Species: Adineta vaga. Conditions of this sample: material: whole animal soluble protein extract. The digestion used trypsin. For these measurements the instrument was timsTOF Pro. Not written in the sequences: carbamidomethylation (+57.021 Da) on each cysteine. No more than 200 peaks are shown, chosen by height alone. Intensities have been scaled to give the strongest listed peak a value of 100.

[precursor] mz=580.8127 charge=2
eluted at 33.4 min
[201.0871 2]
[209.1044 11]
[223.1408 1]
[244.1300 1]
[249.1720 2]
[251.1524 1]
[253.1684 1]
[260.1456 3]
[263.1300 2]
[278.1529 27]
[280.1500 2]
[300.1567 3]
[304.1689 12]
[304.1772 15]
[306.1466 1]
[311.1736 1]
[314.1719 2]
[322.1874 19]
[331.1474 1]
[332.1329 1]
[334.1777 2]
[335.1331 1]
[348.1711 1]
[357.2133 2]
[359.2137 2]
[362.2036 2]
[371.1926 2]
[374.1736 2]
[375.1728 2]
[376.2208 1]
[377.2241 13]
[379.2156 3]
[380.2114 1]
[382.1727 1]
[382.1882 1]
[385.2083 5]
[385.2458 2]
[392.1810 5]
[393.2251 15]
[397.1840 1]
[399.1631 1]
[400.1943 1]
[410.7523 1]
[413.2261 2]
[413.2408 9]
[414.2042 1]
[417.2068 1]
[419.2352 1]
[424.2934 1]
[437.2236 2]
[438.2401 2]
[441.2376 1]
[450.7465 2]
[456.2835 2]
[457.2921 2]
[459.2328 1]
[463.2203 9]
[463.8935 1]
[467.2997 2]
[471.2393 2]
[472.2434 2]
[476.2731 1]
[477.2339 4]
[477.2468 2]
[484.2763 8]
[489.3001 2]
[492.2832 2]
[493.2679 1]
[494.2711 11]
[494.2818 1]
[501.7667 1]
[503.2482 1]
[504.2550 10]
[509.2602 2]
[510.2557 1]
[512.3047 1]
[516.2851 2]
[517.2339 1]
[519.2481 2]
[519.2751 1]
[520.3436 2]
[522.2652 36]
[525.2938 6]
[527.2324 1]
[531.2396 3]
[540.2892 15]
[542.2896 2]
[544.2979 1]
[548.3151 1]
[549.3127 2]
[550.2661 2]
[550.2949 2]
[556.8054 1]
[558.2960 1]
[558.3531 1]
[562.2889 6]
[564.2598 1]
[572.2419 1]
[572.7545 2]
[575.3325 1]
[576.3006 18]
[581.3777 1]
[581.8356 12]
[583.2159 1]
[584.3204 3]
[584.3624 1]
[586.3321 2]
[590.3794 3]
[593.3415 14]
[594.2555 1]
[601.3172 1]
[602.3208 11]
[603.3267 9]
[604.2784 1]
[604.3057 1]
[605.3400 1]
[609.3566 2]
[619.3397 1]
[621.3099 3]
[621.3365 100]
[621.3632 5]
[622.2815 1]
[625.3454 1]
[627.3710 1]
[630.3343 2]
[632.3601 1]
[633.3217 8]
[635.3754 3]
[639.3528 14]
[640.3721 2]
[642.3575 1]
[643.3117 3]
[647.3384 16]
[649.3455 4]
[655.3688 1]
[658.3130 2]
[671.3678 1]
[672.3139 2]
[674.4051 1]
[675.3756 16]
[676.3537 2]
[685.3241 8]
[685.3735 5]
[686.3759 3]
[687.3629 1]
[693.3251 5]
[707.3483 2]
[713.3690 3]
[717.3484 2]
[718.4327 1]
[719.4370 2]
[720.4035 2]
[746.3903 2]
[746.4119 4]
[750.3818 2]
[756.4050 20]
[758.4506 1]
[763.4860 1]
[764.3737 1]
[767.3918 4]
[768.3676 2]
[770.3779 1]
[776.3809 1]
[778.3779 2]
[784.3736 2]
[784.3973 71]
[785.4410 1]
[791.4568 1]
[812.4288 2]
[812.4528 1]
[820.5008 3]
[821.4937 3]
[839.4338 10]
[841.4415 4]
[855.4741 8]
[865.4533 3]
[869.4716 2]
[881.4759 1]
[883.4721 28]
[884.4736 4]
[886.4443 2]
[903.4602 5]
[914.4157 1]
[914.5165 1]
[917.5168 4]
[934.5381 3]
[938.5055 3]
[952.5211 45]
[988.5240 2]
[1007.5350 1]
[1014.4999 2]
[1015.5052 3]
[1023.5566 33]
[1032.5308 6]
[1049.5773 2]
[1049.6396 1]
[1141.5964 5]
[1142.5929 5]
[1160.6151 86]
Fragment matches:
- y2, 278.15
- y3, 377.22
- y4, 540.29
- y5, 639.35
- y7, 839.43
- y8, 952.52
- y9, 1023.56
- b2, 209.10
- b3, 322.19
- b4, 393.23
- b5, 522.27
- b6, 621.34
- b6(2+), 311.17
- b7, 784.40
- b8, 883.47
- b9, 1014.50
- y2-H2O, 260.15
- y3-H2O, 359.21
- y6-H2O, 750.38
- b3-H2O, 304.18
- b5-H2O, 504.26
- b8-H2O, 865.45
- a5, 494.27
- a6, 593.34
- a7, 756.41
- a8, 855.47
- parent, 1160.62
- internal AE, 201.09
- internal AEV, 300.16
- internal LAE, 314.17
- internal EVY-H2O, 374.17
- internal ALAE, 385.21
- internal EVY, 392.18
- internal LAEV, 413.24
- internal AEVY, 463.22
- b8 M+1, 884.47
- b9 M+1, 1015.51
Best candidate: HALAEVYVMK
Confidence in the match: firm, 99%
Alternatives: nothing close
Mass error: +4.2 ppm
Share of listed intensity explained: 61%
Bonds covered: 9 of 9
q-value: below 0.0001
Residues the ladder does not order: none